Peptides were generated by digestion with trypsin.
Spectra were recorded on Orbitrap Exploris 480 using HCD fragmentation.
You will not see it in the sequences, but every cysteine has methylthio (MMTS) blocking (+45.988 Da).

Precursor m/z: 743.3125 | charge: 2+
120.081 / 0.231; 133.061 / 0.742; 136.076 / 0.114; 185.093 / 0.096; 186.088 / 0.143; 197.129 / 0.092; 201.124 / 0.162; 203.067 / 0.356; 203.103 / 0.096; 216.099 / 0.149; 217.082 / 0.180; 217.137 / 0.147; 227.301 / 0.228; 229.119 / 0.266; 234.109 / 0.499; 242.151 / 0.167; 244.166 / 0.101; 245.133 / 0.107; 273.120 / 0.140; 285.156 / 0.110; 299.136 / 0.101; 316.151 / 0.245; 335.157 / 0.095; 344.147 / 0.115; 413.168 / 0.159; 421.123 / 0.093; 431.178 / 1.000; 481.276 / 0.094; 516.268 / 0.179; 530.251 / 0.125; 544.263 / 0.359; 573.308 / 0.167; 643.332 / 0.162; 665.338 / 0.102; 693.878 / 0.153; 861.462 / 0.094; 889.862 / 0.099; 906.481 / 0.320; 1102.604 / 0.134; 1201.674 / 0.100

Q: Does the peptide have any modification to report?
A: The answer is no.

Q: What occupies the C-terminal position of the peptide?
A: The residue is asparagine (N).

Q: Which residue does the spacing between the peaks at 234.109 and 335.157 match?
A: Gap 101.048: threonine (T), residue mass 101.048.

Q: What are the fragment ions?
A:
y1 133.061
y2 234.109
y3 335.157
b2 203.067
b3 316.151
b4 431.178
b5 544.263
b6 643.332
y2-H2O 216.099
y2-NH3 217.082
b4-H2O 413.168
a5 516.268
int(TT-H2O) 185.093
int(NA) 186.088
int(DL-CO) 201.124
int(TT) 203.103
int(DL) 229.119
int(SNA) 273.120
int(DLD) 344.147

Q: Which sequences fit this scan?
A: SDLDIVSNASCTTN (very strong, 99%)

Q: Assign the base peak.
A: m/z 431.178 corresponds to b4, i.e. the first 4 residues (SDLD), charge 1+.

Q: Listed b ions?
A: b2, b3, b4, b5 and b6.